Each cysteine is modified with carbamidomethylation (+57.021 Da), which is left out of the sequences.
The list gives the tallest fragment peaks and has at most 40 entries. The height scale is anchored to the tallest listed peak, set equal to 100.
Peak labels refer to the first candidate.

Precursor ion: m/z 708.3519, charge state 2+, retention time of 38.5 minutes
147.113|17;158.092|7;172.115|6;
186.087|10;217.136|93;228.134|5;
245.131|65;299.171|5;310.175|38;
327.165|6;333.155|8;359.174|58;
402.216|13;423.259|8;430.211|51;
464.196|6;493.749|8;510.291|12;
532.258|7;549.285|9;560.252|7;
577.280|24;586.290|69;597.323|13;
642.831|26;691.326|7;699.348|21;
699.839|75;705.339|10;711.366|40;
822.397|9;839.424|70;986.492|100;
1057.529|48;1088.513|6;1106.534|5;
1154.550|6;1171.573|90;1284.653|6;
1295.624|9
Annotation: 147.113 (y1 +K), 310.175 (y2 +Y), 423.259 (y3 +I), 510.291 (y4 +S), 597.323 (y5 +S), 711.366 (y6 +N), 839.424 (y7 +Q), 986.492 (y8 +F), 493.749 (y8++), 1057.529 (y9 +A), 1171.573 (y10 +N), 586.290 (y10++), 1284.653 (y11 +L), 642.831 (y11++), 245.131 (b2 +ML), 359.174 (b3 +N), 430.211 (b4 +A), 577.280 (b5 +F), 705.339 (b6 +Q), 1106.534 (b10), 822.397 (y7-NH3), 1154.550 (y10-NH3), 560.252 (b5-NH3), 1088.513 (b10-H2O), 217.136 (a2), 402.216 (a4), 549.285 (a5), 699.348 (p-H2O++), 699.839 (p-NH3++), 158.092 (int. NA-CO), 186.087 (int. NA), 228.134 (int. LN), 299.171 (int. LNA), 333.155 (int. NAF)
Match: MLNAFQNSSIYK 0.99
Modifications: none
Molecular formula: C63H98N16O19S
Precursor error: -1.6 ppm
Intensity explained: 96%
Neutral mass: 1414.689 Da

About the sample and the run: Conditions of this sample: run type: standard. Precursors were fragmented using HCD. No biological sample was used; the peptides were synthesised.